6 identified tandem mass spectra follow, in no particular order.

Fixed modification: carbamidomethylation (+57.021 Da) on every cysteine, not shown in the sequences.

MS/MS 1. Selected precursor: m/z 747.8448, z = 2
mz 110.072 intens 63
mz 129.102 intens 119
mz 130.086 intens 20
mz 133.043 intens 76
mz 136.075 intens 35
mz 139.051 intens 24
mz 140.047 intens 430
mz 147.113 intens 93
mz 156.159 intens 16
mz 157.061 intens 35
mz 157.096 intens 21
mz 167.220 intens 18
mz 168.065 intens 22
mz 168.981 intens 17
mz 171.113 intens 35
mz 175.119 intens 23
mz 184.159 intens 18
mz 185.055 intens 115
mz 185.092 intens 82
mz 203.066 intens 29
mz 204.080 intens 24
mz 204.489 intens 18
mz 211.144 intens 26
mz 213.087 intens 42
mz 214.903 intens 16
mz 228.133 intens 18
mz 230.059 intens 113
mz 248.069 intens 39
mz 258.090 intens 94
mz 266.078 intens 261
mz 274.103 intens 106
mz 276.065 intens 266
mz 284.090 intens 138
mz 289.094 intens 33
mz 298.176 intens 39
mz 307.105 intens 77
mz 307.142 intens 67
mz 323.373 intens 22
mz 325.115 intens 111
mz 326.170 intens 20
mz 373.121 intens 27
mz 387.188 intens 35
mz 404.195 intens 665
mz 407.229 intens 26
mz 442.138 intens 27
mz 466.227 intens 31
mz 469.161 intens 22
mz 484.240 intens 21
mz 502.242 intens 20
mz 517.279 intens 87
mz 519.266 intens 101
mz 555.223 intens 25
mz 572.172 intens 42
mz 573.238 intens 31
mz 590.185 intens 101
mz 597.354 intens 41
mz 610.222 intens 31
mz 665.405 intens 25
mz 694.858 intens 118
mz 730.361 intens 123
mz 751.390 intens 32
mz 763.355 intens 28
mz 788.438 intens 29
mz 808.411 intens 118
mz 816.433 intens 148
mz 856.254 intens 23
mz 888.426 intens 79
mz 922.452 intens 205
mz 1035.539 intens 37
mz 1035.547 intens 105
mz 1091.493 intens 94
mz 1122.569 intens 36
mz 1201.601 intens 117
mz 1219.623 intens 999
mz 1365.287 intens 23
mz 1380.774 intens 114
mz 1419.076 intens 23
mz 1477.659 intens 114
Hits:
1. CDPSINGPHLPCK (confidence 0.99)
Marked peaks:
| m/z | ion |
|---|---|
| 110.072 | imm(H) |
| 129.102 | y1-H2O |
| 130.086 | y1-NH3 |
| 133.043 | a1 |
| 147.113 | y1 |
| 157.096 | internal-PS-CO |
| 185.092 | internal-PS |
| 211.144 | internal-LP |
| 213.087 | internal-DP |
| 228.133 | internal-IN |
| 248.069 | a2 |
| 258.090 | internal-PC |
| 276.065 | b2 |
| 298.176 | internal-PSI |
| 307.142 | y2 |
| 373.121 | b3 |
| 404.195 | y3 |
| 442.138 | b4-H2O |
| 517.279 | y4 |
| 555.223 | b5-H2O |
| 573.238 | b5 |
| 751.390 | y6 |
| 808.411 | y7 |
| 922.452 | y8 |
| 1035.539 | y9 |
| 1091.493 | b10 |
| 1122.569 | y10 |
| 1201.601 | y11-H2O |
| 1219.623 | y11 |

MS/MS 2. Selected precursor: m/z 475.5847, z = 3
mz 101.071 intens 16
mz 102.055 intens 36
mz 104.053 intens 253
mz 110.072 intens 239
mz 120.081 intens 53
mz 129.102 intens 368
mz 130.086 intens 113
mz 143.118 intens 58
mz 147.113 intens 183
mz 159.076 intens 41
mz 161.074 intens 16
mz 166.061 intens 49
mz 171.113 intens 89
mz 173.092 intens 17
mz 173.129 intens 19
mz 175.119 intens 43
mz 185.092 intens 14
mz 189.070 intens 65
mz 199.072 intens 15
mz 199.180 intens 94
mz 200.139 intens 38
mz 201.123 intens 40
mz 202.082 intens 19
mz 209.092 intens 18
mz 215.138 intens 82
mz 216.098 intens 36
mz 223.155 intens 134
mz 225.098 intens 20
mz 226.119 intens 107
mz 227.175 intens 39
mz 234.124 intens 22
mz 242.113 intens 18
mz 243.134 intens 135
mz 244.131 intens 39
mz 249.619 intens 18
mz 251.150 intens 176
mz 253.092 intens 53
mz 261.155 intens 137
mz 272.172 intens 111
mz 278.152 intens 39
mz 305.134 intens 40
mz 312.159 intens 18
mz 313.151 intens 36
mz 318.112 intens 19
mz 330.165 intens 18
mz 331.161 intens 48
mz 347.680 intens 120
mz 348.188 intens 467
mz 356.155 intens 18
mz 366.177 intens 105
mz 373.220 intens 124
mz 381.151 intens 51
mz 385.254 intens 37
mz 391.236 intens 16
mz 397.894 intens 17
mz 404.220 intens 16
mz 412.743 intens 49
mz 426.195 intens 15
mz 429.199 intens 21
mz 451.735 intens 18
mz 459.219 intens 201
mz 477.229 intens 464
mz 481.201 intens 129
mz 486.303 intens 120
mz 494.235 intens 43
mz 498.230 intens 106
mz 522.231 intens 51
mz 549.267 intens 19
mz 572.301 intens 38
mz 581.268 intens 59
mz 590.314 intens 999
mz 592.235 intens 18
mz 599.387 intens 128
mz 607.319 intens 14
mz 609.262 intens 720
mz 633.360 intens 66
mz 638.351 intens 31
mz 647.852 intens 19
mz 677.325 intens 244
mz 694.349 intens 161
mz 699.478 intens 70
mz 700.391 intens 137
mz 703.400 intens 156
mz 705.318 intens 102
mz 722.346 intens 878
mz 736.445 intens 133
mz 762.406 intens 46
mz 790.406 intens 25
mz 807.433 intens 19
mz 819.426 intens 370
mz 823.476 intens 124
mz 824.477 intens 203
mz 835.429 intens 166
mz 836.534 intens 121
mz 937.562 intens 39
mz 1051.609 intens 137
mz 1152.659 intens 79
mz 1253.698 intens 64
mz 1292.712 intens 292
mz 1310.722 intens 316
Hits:
1. DLHDQLLLESNK (confidence 0.99)
Marked peaks:
| m/z | ion |
|---|---|
| 101.071 | imm(Q) |
| 102.055 | imm(E) |
| 110.072 | imm(H) |
| 129.102 | y1-H2O |
| 130.086 | y1-NH3 |
| 147.113 | y1 |
| 199.180 | internal-LL-CO |
| 201.123 | a2 |
| 202.082 | internal-SN |
| 215.138 | internal-LE-CO |
| 223.155 | internal-LH-CO |
| 225.098 | internal-HD-CO |
| 227.175 | internal-LL |
| 243.134 | internal-LE |
| 244.131 | y2-NH3 |
| 251.150 | internal-LH |
| 253.092 | internal-HD |
| 261.155 | y2 |
| 305.134 | b5^2 |
| 330.165 | internal-LES |
| 331.161 | y3-NH3 |
| 348.188 | y3 |
| 366.177 | b3 |
| 381.151 | internal-HDQ |
| 459.219 | y4-H2O |
| 477.229 | y4 |
| 481.201 | b4 |
| 494.235 | internal-LHDQ |
| 572.301 | y5-H2O |
| 581.268 | a5 |
| 590.314 | y5 |
| 592.235 | b5-NH3 |
| 609.262 | b5 |
| 694.349 | a6 |
| 703.400 | y6 |
| 705.318 | b6-NH3 |
| 722.346 | b6 |
| 807.433 | a7 |
| 835.429 | b7 |

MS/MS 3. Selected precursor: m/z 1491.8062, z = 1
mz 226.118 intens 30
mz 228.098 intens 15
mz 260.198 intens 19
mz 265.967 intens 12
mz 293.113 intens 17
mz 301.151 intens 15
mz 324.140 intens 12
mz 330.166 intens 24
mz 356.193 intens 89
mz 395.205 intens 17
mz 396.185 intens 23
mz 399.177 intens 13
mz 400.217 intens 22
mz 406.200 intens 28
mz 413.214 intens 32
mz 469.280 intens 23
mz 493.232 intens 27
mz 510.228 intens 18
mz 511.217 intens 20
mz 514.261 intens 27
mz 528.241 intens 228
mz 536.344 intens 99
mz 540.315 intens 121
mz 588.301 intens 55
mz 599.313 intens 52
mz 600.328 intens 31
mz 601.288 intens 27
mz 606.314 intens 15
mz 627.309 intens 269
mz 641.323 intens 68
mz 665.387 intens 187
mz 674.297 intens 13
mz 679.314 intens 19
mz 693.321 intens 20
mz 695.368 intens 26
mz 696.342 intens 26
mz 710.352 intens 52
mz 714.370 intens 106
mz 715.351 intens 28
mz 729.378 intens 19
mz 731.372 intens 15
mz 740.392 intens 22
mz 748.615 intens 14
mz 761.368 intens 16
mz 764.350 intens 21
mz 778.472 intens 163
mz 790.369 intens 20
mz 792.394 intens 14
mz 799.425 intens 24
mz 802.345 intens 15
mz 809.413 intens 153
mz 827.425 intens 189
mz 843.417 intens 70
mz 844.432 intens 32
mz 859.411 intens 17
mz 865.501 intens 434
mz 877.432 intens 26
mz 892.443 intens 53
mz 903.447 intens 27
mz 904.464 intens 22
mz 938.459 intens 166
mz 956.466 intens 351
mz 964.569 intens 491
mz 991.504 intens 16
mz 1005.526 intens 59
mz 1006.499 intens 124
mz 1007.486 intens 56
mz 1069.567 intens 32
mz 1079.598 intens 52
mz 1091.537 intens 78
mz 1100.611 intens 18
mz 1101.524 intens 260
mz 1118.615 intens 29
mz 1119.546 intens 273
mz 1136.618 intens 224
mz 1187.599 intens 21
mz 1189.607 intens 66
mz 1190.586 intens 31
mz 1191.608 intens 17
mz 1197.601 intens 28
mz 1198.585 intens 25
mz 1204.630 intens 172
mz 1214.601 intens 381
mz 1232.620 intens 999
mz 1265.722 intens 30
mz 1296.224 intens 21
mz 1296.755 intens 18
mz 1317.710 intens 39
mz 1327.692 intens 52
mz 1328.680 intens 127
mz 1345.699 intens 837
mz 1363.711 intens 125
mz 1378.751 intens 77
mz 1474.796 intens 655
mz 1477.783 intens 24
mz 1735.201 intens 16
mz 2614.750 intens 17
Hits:
1. (+42.01)-ANKGDVSIEYIIK (confidence 0.99)
Marked peaks:
| m/z | ion |
|---|---|
| 228.098 | b2 |
| 260.198 | y2 |
| 293.113 | internal-EY |
| 301.151 | internal-KGD |
| 330.166 | internal-SIE |
| 356.193 | b3 |
| 400.217 | internal-KGDV |
| 406.200 | internal-IEY |
| 413.214 | b4 |
| 493.232 | internal-SIEY |
| 528.241 | b5 |
| 536.344 | y4 |
| 599.313 | a6 |
| 627.309 | b6 |
| 665.387 | y5 |
| 778.472 | y6 |
| 799.425 | a8 |
| 809.413 | b8-H2O |
| 827.425 | b8 |
| 865.501 | y7 |
| 938.459 | b9-H2O |
| 956.466 | b9 |
| 964.569 | y8 |
| 1079.598 | y9 |
| 1101.524 | b10-H2O |
| 1118.615 | y10-H2O |
| 1136.618 | y10 |
| 1214.601 | b11-H2O |
| 1232.620 | b11 |
| 1317.710 | a12 |
| 1327.692 | b12-H2O |
| 1328.680 | b12-NH3 |
| 1345.699 | b12 |
| 1378.751 | y12 |

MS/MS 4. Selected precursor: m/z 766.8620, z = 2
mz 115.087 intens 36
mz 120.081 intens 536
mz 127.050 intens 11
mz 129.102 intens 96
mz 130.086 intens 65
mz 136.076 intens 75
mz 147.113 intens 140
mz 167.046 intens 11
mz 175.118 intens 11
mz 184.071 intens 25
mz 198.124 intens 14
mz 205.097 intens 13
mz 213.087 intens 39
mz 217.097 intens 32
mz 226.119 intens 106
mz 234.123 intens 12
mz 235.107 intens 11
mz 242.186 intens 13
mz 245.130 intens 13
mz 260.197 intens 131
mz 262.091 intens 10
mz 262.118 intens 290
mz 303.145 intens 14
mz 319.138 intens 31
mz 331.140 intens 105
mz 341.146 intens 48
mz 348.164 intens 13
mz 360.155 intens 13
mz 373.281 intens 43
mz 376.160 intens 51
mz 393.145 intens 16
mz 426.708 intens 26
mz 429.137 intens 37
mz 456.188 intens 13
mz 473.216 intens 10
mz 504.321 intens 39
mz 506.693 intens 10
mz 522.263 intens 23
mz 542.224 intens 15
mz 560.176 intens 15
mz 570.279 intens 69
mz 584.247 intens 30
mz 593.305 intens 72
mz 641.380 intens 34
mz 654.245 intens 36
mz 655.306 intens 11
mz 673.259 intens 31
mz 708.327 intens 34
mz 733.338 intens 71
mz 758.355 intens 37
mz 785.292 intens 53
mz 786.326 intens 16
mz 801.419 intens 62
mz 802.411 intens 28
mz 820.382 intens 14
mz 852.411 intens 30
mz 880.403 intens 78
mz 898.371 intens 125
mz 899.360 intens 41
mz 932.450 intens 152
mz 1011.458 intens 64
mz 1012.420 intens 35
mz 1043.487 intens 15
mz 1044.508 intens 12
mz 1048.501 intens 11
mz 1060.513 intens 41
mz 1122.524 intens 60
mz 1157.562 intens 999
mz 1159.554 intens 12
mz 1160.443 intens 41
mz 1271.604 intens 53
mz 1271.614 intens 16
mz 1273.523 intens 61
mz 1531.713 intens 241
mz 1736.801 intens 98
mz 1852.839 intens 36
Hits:
1. GGFNPQMCHMIIK (confidence 0.99)
Marked peaks:
| m/z | ion |
|---|---|
| 120.081 | imm(F) |
| 129.102 | y1-H2O |
| 130.086 | y1-NH3 |
| 147.113 | y1 |
| 198.124 | internal-PQ-CO |
| 205.097 | internal-GF |
| 226.119 | internal-PQ |
| 234.123 | a3 |
| 242.186 | y2-H2O |
| 245.130 | internal-MI |
| 260.197 | y2 |
| 262.118 | b3 |
| 319.138 | internal-GFN |
| 348.164 | a4 |
| 373.281 | y3 |
| 376.160 | b4 |
| 429.137 | internal-MCH |
| 456.188 | b5-NH3 |
| 473.216 | b5 |
| 504.321 | y4 |
| 506.693 | b9-NH3^2 |
| 542.224 | internal-CHMI |
| 560.176 | internal-MCHM |
| 584.247 | b6-NH3 |
| 641.380 | y5 |
| 654.245 | internal-PQMCH |
| 758.355 | precursor-NH3^2 |
| 785.292 | internal-PQMCHM |
| 932.450 | y7 |
| 1043.487 | y8-NH3 |
| 1060.513 | y8 |
| 1157.562 | y9 |
| 1160.443 | b10 |
| 1271.604 | y10 |
| 1273.523 | b11 |

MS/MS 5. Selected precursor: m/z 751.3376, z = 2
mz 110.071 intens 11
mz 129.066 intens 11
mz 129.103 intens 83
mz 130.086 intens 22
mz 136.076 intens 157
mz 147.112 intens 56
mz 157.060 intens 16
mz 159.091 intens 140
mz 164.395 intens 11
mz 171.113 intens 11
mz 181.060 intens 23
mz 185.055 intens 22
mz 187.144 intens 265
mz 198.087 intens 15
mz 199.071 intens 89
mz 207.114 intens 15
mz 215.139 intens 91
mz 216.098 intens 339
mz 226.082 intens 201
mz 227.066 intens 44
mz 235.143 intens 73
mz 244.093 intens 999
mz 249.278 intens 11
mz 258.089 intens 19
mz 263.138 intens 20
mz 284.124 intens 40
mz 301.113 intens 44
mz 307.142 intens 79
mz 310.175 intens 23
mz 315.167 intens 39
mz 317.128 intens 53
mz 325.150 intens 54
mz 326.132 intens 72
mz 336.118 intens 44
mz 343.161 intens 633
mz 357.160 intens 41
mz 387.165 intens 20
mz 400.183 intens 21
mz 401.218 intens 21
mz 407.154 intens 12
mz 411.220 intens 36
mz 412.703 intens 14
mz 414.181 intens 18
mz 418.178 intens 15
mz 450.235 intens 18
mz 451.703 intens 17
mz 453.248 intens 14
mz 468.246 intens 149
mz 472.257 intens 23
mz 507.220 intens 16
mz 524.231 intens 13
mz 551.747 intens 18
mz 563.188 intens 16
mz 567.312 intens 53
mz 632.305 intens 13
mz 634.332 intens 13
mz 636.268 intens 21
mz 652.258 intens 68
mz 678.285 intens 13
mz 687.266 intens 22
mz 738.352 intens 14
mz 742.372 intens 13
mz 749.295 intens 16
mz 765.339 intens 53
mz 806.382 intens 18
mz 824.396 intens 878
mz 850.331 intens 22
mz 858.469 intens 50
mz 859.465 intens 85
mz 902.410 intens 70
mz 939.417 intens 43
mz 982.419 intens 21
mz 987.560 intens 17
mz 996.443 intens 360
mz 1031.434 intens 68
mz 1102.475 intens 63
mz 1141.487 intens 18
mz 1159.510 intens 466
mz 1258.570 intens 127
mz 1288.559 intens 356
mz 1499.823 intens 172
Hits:
1. NEVYGDPCVGTYK (confidence 0.99)
Marked peaks:
| m/z | ion |
|---|---|
| 129.103 | y1-H2O |
| 130.086 | y1-NH3 |
| 136.076 | imm(Y) |
| 147.112 | y1 |
| 216.098 | a2 |
| 226.082 | b2-H2O |
| 227.066 | b2-NH3 |
| 235.143 | internal-VY-CO |
| 244.093 | b2 |
| 258.089 | internal-PC |
| 263.138 | internal-VY |
| 310.175 | y2 |
| 315.167 | a3 |
| 317.128 | internal-CVG |
| 325.150 | b3-H2O |
| 326.132 | b3-NH3 |
| 336.118 | internal-YGD |
| 343.161 | b3 |
| 357.160 | internal-PCV |
| 411.220 | y3 |
| 412.703 | y7^2 |
| 414.181 | internal-PCVG |
| 418.178 | internal-CVGT |
| 450.235 | y4-H2O |
| 468.246 | y4 |
| 567.312 | y5 |
| 806.382 | y7-H2O |
| 824.396 | y7 |
| 939.417 | y8 |
| 996.443 | y9 |
| 1141.487 | y10-H2O |
| 1159.510 | y10 |
| 1258.570 | y11 |

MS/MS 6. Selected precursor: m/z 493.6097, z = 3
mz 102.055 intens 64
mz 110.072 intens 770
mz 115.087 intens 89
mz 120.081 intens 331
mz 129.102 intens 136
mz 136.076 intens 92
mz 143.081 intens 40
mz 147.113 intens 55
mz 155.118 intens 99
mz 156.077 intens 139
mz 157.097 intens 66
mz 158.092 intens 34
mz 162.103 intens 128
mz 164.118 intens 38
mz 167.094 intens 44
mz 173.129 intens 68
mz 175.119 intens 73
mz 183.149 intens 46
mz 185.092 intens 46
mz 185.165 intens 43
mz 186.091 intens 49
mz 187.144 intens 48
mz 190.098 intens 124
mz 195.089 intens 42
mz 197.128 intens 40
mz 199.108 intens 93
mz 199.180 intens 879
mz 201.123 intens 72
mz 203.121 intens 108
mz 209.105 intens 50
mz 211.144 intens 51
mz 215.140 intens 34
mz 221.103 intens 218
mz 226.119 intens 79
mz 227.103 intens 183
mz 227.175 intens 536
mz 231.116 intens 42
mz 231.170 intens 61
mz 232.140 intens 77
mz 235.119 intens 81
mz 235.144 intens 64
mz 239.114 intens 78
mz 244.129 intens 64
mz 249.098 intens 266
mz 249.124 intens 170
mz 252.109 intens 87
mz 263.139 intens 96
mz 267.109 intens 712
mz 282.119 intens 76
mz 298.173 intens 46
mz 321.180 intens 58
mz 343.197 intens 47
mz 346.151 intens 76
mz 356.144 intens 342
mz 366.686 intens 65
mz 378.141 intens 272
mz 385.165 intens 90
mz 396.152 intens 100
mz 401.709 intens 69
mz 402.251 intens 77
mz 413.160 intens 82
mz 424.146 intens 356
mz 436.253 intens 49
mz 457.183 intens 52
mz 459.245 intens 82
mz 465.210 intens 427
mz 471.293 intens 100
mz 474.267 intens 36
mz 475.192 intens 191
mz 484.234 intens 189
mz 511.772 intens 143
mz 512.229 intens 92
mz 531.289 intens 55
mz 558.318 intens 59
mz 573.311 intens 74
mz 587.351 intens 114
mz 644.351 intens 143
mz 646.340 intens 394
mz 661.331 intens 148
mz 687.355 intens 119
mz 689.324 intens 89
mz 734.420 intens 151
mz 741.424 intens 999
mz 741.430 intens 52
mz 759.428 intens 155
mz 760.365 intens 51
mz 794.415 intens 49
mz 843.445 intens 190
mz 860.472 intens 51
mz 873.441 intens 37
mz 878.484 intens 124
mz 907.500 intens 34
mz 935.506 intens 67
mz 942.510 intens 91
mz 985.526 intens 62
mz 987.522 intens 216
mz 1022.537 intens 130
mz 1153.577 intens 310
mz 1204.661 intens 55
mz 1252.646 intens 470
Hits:
1. LIVMSGHPLEGIGR (confidence 0.99)
Marked peaks:
| m/z | ion |
|---|---|
| 102.055 | imm(E) |
| 110.072 | imm(H) |
| 158.092 | y1-NH3 |
| 175.119 | y1 |
| 199.180 | a2 |
| 227.175 | b2 |
| 232.140 | y2 |
| 282.119 | internal-SGH |
| 413.160 | internal-MSGH |
| 511.772 | y10^2 |
| 531.289 | y5 |
| 741.424 | y7 |
| 860.472 | y8-H2O |
| 878.484 | y8 |
| 935.506 | y9 |
| 1022.537 | y10 |
| 1153.577 | y11 |
| 1252.646 | y12 |

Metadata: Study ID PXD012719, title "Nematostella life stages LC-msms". In terms of species, the sample is from Nematostella vectensis. Digested with trypsin. Data acquired on Q Exactive. Fragment peaks have been charge-reduced to 1+ wherever their charge could be determined.